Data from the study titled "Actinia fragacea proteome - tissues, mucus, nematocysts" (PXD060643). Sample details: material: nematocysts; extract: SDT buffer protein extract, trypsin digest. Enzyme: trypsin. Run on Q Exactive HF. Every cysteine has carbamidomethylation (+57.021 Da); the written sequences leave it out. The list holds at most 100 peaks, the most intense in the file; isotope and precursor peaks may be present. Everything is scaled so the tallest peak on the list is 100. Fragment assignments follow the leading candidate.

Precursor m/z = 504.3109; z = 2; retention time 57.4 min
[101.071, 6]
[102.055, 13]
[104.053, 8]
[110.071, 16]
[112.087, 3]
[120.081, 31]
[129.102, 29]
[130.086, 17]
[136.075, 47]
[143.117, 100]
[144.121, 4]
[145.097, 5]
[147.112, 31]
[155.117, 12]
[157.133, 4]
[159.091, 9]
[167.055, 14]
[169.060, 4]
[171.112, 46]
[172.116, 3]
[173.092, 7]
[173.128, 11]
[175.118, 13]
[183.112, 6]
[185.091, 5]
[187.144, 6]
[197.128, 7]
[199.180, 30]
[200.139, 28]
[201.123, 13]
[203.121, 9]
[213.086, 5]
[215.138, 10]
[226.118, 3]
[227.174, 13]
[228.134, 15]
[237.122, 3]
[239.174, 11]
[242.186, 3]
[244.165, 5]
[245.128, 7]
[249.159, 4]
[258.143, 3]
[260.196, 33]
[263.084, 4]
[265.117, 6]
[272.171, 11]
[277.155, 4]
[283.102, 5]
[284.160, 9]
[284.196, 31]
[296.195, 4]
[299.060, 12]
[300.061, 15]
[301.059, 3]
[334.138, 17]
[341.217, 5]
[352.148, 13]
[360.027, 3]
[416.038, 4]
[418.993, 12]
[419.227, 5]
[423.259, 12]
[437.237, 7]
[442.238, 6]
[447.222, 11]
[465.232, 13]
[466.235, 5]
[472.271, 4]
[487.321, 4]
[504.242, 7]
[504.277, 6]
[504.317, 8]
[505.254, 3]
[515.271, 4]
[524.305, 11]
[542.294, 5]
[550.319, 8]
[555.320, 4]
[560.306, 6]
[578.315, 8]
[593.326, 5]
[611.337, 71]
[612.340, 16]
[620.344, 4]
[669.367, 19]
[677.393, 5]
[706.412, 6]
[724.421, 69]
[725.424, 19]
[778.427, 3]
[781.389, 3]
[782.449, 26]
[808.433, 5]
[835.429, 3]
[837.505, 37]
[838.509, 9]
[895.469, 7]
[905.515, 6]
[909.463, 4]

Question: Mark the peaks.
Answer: 147.112 y1+ +K, 260.196 y2+ +I, 423.259 y3+ +Y, 524.305 y4+ +T, 611.337 y5+ +S, 724.421 y6+ +L, 837.505 y7+ +L, 171.112 b2+ +GL, 284.196 b3+ +L, 129.102 y1-H2O+, 130.086 y1-NH3+, 242.186 y2-H2O+, 593.326 y5-H2O+, 706.412 y6-H2O+, 143.117 a2+, 173.128 LS-CO internal, 183.112 LS-H2O internal, 199.180 LL-CO internal, 201.123 LS internal, 227.174 LL internal, 237.122 TY-CO internal, 249.159 YI-CO internal, 265.117 TY internal, 277.155 YI internal, 334.138 STY-H2O internal, 352.148 STY internal, 465.232 LSTY internal, 136.075 Y immonium, 144.121 a2+ iso1, 172.116 b2+ iso1, 466.235 LSTY internal iso1, 612.340 y5+ iso1, 725.424 y6+ iso1, 838.509 y7+ iso1

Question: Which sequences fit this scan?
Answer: GLLLSTYIK (confidence 99%)

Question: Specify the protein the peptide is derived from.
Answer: AP-2 complex subunit alpha (LOC116302853, A0A6P8IMR0, Actinia tenebrosa), residues 538 to 546.